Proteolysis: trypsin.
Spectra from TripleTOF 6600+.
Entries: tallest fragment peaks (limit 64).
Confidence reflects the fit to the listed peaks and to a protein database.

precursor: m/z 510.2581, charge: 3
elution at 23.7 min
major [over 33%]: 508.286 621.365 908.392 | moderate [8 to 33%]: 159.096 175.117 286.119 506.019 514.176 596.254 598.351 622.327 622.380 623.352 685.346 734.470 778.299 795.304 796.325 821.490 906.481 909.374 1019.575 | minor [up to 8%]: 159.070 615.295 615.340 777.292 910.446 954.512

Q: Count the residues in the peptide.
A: It contains 13 residues.

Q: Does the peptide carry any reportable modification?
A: Yes, report carbamidomethylation on C1.

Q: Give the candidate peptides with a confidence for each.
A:
* C(cam)DHTPPSIISFVR | secure, 99%

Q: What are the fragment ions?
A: 508.29 y4; 621.37 y5; 908.39 b8; 795.30 b7; 514.18 b4; 734.47 y6; 175.12 y1; 821.49 y7; 777.29 b7-H2O